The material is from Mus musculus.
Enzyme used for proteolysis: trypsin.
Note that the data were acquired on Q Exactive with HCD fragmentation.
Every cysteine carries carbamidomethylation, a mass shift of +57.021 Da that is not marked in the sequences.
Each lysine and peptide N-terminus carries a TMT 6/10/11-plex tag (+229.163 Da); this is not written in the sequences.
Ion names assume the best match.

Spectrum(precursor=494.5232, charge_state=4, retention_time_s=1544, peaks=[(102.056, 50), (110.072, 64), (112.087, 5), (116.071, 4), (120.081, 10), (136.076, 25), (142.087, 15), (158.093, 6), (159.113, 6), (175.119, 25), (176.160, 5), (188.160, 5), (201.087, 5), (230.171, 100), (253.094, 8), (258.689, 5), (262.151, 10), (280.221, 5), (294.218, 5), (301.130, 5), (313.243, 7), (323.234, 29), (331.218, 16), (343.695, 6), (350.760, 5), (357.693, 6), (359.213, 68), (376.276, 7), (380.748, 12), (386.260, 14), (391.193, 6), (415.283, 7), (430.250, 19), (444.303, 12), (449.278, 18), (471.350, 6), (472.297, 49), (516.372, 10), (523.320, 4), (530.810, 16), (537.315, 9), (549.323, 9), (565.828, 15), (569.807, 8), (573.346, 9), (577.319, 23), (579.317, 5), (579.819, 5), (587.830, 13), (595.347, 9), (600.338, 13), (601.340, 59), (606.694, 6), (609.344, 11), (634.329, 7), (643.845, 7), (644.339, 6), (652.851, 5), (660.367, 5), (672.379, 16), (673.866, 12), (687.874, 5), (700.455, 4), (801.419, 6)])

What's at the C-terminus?
Arginine, R.

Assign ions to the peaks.
175.12 y1 +R | 323.23 y3²⁺ +IK | 380.75 y4²⁺ +D | 449.28 y5²⁺ +H | 530.81 y6²⁺ +Y | 587.83 y7²⁺ +N | 687.87 y9²⁺ +AE | 359.21 b1 +E | 472.30 b2 +L | 601.34 b3 +E | 672.38 b4 +A | 801.42 b5 +E | 158.09 y1-NH3 | 579.32 y7-NH3²⁺ | 643.85 y8-NH3²⁺ | 331.22 a1 | 444.30 a2 | 573.35 a3 | 201.09 internal-EA | 253.09 internal-HD | 301.13 internal-YH | 471.35 internal-IK | 102.06 E immonium | 110.07 H immonium | 112.09 R-NH3 immonium | 136.08 Y immonium | 230.17 intact tag | 579.82 y7-NH3²⁺+i

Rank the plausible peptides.
ELEAENYHDIKR
Estimated confidence: confident, 99%
Not ruled out: n/a

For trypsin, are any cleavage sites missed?
Total missed: 1 (after K11).